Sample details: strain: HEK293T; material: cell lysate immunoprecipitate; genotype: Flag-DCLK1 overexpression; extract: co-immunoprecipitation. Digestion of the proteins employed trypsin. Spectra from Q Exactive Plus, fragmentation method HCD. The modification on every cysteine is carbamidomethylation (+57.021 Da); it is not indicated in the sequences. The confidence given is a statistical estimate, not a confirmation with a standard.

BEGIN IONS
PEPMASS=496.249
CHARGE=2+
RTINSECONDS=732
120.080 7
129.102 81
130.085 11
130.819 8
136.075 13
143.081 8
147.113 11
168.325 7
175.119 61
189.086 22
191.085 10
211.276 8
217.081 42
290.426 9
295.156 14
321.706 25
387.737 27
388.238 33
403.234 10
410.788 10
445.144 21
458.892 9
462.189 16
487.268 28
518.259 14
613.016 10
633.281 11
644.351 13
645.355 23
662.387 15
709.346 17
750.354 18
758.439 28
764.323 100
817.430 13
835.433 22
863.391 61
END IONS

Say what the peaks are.
175.119 = y1, 403.234 = y3, 518.259 = y4, 633.281 = y5, 764.323 = y6, 863.391 = y7

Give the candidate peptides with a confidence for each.
KVMDDLDR - 99%

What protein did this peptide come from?
Alanine--tRNA ligase, cytoplasmic (AARS1, P49588), residues 824 to 831.

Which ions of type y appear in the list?
y1, y3, y4, y5, y6 and y7.